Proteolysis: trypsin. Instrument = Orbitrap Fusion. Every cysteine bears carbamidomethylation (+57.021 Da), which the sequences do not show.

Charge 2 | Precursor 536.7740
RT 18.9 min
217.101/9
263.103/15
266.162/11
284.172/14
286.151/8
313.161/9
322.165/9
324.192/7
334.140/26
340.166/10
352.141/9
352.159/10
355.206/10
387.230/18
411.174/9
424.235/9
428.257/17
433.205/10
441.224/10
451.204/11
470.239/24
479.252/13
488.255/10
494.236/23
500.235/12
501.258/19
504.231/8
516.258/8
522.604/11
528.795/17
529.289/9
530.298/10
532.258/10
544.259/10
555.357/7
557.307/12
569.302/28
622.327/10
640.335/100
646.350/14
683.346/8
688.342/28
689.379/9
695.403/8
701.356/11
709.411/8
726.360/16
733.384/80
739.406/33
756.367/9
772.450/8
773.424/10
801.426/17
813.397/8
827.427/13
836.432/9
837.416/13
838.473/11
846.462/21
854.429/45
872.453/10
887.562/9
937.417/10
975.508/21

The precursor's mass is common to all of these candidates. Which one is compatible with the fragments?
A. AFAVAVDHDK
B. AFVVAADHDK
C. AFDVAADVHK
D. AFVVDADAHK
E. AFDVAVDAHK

E; AFDVAVDAHK.

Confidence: 0.99
Annotation:
y_2: 284.172
b_3: 334.140
y_3: 355.206
b_4: 433.205
y_4: 470.239
y_9 2+: 501.258
y_5: 569.302
y_6-H2O: 622.327
y_6: 640.335
y_7: 739.406
y_8-H2O: 836.432
y_8-NH3: 837.416
y_8: 854.429